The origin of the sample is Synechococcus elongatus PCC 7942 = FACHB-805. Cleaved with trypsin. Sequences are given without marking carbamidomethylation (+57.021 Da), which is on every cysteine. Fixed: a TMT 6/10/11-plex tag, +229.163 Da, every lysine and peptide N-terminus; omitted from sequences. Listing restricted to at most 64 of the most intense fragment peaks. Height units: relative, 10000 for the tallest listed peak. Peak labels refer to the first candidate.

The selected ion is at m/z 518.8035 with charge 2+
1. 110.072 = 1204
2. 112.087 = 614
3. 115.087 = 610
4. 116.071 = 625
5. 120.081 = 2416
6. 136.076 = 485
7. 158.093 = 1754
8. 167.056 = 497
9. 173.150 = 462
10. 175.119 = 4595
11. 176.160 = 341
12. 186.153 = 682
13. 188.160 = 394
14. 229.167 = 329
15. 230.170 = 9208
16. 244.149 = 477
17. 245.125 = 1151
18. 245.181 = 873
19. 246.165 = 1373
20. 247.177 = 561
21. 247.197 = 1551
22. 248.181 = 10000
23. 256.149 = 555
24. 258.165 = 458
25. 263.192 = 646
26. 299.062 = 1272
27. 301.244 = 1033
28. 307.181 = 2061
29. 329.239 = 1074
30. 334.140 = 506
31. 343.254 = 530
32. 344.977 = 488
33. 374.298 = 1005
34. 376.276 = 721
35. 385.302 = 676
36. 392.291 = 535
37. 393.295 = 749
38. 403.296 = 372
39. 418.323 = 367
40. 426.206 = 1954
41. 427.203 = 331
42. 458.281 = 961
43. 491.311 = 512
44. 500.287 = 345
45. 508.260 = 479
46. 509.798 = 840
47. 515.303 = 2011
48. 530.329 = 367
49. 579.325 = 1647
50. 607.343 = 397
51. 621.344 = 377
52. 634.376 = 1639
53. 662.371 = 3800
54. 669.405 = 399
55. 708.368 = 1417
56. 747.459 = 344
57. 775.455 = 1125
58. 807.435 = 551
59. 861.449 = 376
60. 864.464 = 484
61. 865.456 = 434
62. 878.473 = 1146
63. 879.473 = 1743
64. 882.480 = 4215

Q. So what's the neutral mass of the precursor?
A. Subtract 1.00728 from the m/z and multiply the result by 2: 1035.592 Da.

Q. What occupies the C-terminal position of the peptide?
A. Arginine, symbol R.

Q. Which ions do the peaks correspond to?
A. immonium R-17 = 112.087, immonium F = 120.081, y1-17 = 158.093, y1 = 175.119, tag ion = 230.170, y2-17 = 245.125, a1 = 301.244, b1 = 329.239, EGF internal = 334.140, b2 = 458.281, prec-18^2 = 509.798, b3 = 515.303, y5 = 579.325, a4 = 634.376, b4 = 662.371, y6 = 708.368, a5 = 747.459, b5 = 775.455

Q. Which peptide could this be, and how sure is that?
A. VEGFLSR [99%]

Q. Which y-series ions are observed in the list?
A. y1, y5 and y6.

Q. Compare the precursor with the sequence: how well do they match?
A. Compared with the calculated m/z (518.8031), the error amounts to +0.8 ppm.

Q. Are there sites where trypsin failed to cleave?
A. None.

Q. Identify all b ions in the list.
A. b1, b2, b3, b4 and b5.